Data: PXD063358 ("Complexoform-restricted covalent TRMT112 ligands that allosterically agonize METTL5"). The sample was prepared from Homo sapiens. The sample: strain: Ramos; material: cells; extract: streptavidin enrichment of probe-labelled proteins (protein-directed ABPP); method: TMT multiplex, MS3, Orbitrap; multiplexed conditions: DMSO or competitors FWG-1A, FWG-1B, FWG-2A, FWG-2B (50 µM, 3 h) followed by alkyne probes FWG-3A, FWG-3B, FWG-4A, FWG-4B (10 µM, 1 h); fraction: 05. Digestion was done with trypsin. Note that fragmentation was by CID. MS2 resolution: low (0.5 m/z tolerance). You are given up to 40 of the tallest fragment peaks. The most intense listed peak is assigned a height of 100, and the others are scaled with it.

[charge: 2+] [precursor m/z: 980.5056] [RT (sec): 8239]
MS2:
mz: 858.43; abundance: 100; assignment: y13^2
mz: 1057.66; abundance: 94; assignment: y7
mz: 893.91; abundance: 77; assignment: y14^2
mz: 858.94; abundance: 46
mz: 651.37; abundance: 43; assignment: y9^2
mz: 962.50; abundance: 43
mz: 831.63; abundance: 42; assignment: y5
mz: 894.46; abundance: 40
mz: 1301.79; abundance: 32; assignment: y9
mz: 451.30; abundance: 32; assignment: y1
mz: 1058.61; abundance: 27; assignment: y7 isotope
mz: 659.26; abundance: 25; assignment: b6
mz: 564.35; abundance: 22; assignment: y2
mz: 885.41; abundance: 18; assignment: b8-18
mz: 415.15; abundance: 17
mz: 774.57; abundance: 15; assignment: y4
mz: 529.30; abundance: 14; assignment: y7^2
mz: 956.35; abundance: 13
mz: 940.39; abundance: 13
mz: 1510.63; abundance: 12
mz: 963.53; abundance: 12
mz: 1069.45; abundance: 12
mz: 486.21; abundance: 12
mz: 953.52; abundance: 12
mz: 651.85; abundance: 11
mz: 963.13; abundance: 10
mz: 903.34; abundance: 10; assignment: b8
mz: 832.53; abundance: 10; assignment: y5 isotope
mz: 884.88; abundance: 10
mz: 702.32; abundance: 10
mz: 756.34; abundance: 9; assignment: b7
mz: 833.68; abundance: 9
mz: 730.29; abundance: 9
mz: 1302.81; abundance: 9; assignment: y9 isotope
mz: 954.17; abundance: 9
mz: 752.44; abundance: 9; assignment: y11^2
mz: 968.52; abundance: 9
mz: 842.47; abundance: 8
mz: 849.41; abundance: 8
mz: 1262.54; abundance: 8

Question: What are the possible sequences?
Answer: [Acetyl]-MAPDSDPFPEGPLLK[TMTpro]
Confidence in the match: very high, 99%

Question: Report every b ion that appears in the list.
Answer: b6, b7 and b8.

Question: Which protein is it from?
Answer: ATPase family gene 2 protein homolog B (AFG2B, Q9BVQ7), residues 1 to 15.

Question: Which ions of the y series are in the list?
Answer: y1, y2, y4, y5, y7, y9, y11, y13 and y14.

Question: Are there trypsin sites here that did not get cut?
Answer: Missed sites: 0.